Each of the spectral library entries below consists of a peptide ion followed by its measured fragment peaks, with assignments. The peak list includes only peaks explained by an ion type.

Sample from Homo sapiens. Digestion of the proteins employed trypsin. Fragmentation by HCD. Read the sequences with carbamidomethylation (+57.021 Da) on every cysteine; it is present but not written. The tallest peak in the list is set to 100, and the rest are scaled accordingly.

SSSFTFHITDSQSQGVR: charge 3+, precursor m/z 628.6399
m=110.072 h=17.1 "imm H"
m=120.082 h=15.8 "imm F"
m=147.078 h=64.2 "a2"
m=157.062 h=17.6 "b2-H2O"
m=175.073 h=48.2 "b2"
m=175.120 h=16.8 "y1"
m=216.099 h=10.3 "int. SQ"
m=244.095 h=26.2 "b3-H2O"
m=251.152 h=9.2 "int. HI"
m=285.135 h=7.2 "int. FH"
m=318.148 h=8.0 "int. SFT-H2O"
m=328.681 h=7.8 "y6-H2O 2+"
m=331.211 h=19.9 "y3"
m=336.157 h=8.9 "int. SFT"
m=386.185 h=13.9 "int. TFH"
m=391.163 h=7.0 "b4-H2O"
m=398.222 h=3.9 "int. FHI"
m=459.269 h=18.9 "y4"
m=499.272 h=4.6 "int. TFHI"
m=533.256 h=3.8 "int. FTFH"
m=546.303 h=73.4 "y5"
m=614.311 h=37.4 "y11 2+"
m=657.333 h=7.4 "y6-NH3"
m=674.364 h=18.6 "y6"
m=679.335 h=8.6 "y12-NH3 2+"
m=687.842 h=13.5 "y12 2+"
m=729.861 h=4.6 "y13-NH3 2+"
m=738.370 h=38.3 "y13 2+"
m=744.373 h=4.7 "y7-NH3"
m=761.393 h=35.3 "y7"
m=803.396 h=10.0 "y14-NH3 2+"
m=811.907 h=43.2 "y14 2+"
m=846.421 h=19.3 "y15-H2O 2+"
m=855.422 h=100.0 "y15 2+"
m=876.424 h=33.3 "y8"
m=898.937 h=14.3 "y16 2+"
m=960.446 h=9.7 "y9-NH3"
m=977.473 h=86.2 "y9"
m=1090.561 h=51.1 "y10"
m=1123.520 h=3.5 "b10"
m=1227.616 h=17.7 "y11"
P(correct): 0.99

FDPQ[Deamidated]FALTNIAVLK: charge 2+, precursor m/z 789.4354
m=120.081 h=36.5 "imm F"
m=129.102 h=9.4 "y1-H2O"
m=130.087 h=10.2 "y1-NH3"
m=147.113 h=17.1 "y1"
m=157.133 h=2.8 "int. AL-CO"
m=185.128 h=2.6 "int. AL"
m=191.118 h=4.8 "int. FA-CO"
m=199.108 h=47.9 "int. PQ[Deamidated]-CO"
m=200.140 h=5.9 "int. NI-CO"
m=213.087 h=2.6 "int. DP"
m=215.139 h=4.6 "int. LT"
m=219.113 h=5.8 "int. FA"
m=227.103 h=100.0 "int. PQ[Deamidated]"
m=228.135 h=2.5 "int. NI"
m=235.108 h=10.2 "a2"
m=260.197 h=22.1 "y2"
m=263.102 h=9.8 "b2"
m=299.171 h=4.8 "int. NIA"
m=342.130 h=13.2 "int. DPQ[Deamidated]"
m=359.267 h=10.4 "y3"
m=374.172 h=36.2 "int. PQ[Deamidated]F"
m=400.221 h=4.3 "int. ALTN"
m=430.303 h=16.1 "y4"
m=445.208 h=21.3 "int. PQ[Deamidated]FA"
m=489.200 h=10.3 "b4"
m=543.388 h=5.8 "y5"
m=558.291 h=6.4 "int. PQ[Deamidated]FAL"
m=636.267 h=7.8 "b5"
m=649.374 h=8.1 "y12-H2O 2+"
m=657.434 h=16.2 "y6"
m=658.384 h=44.3 "y12 2+"
m=707.301 h=8.6 "b6"
m=758.478 h=43.0 "y7"
m=871.564 h=44.7 "y8"
m=942.600 h=44.7 "y9"
m=1089.668 h=58.7 "y10"
m=1218.724 h=12.7 "y11"
m=1315.761 h=4.8 "y12"
m=1316.759 h=5.8 "y12 isotope"
P(correct): 0.99

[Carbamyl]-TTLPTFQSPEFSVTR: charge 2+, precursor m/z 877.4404
m=201.124 h=7.5 "int. VT"
m=228.097 h=45.1 "b2-H2O"
m=246.108 h=10.9 "b2"
m=276.135 h=6.2 "int. FQ"
m=359.190 h=10.0 "b3"
m=462.265 h=9.2 "y4"
m=698.352 h=36.9 "y12 2+"
m=835.429 h=27.3 "y7"
m=922.472 h=30.5 "y8"
m=1050.519 h=30.2 "y9"
m=1197.598 h=25.2 "y10"
m=1377.658 h=10.4 "y12-H2O"
m=1395.697 h=100.0 "y12"
P(correct): 0.99

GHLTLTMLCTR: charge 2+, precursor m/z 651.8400
m=195.088 h=89.7 "b2"
m=215.140 h=1.4 "int. LT"
m=251.151 h=2.2 "int. HL"
m=276.165 h=1.2 "y2"
m=290.161 h=7.9 "b3-H2O"
m=308.171 h=42.9 "b3"
m=391.205 h=9.7 "b4-H2O"
m=409.220 h=11.1 "b4"
m=419.169 h=2.4 "y3-NH3"
m=436.196 h=4.3 "y3"
m=504.290 h=6.0 "b5-H2O"
m=522.303 h=4.7 "b5"
m=549.279 h=5.7 "y4"
m=623.333 h=5.6 "y10 2+"
m=642.829 h=10.5 "prec-H2O 2+"
m=680.319 h=11.9 "y5"
m=781.367 h=42.6 "y6"
m=867.469 h=1.3 "b8"
m=894.454 h=32.8 "y7"
m=977.476 h=4.8 "y8-H2O"
m=995.499 h=100.0 "y8"
m=1090.570 h=8.6 "y9-H2O"
m=1108.584 h=85.7 "y9"
P(correct): 0.99

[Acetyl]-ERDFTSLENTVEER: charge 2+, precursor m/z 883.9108
m=120.081 h=15.4 "imm F"
m=158.093 h=12.6 "y1-NH3"
m=175.119 h=76.5 "y1"
m=287.136 h=11.6 "y2-NH3"
m=304.162 h=71.2 "y2"
m=328.162 h=10.0 "b2"
m=330.166 h=7.1 "int. SLE"
m=426.161 h=11.9 "b3-NH3"
m=443.189 h=19.5 "b3"
m=532.274 h=7.6 "y4"
m=609.275 h=10.4 "b10-H2O 2+"
m=730.334 h=8.5 "y6-NH3"
m=747.365 h=16.5 "y6"
m=798.388 h=48.8 "y13 2+"
m=798.888 h=58.7 "y13 2+ isotope"
m=874.907 h=100.0 "prec-H2O 2+"
m=989.493 h=12.2 "y8"
m=1020.468 h=23.3 "b8"
m=1076.518 h=30.6 "y9"
m=1134.499 h=12.0 "b9"
m=1177.567 h=32.5 "y10"
m=1207.554 h=7.1 "a10"
m=1235.555 h=7.9 "b10"
m=1306.630 h=12.1 "y11-H2O"
m=1324.631 h=16.4 "y11"
m=1334.623 h=7.2 "b11"
m=1421.648 h=7.4 "y12-H2O"
m=1439.669 h=24.2 "y12"
m=1463.668 h=28.0 "b12"
m=1564.717 h=10.7 "a13"
m=1592.704 h=15.4 "b13"
P(correct): 0.99

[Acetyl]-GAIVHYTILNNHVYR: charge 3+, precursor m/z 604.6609
m=110.072 h=82.7 "imm H"
m=136.076 h=35.4 "imm Y"
m=171.078 h=13.7 "b2"
m=175.120 h=44.0 "y1"
m=187.145 h=15.5 "int. TI-CO"
m=209.141 h=16.0 "int. VH-CO"
m=215.140 h=13.7 "int. TI"
m=237.136 h=48.7 "int. VH"
m=256.167 h=60.6 "a3"
m=273.136 h=32.3 "int. HY-CO"
m=284.162 h=100.0 "b3"
m=287.659 h=21.4 "y4 2+"
m=301.131 h=56.1 "int. HY"
m=338.183 h=39.0 "y2"
m=383.230 h=18.5 "b4"
m=400.200 h=18.9 "int. VHY"
m=437.253 h=57.3 "y3"
m=458.245 h=18.8 "y7 2+"
m=520.290 h=39.9 "b5"
m=565.312 h=18.7 "y9 2+"
m=574.312 h=42.3 "y4"
m=598.985 h=21.6 "prec-NH3 3+"
m=646.845 h=32.3 "y10 2+"
m=683.354 h=26.7 "b6"
m=688.356 h=40.8 "y5"
m=706.864 h=24.6 "y11-NH3 2+"
m=715.375 h=50.2 "y11 2+"
m=764.911 h=16.5 "y12 2+"
m=766.394 h=27.6 "b7-H2O"
m=784.401 h=43.1 "b7"
m=802.398 h=75.8 "y6"
m=879.478 h=31.2 "b8-H2O"
m=915.485 h=52.2 "y7"
m=1028.573 h=20.9 "y8"
m=1129.616 h=55.0 "y9"
m=1292.684 h=32.2 "y10"
P(correct): 0.99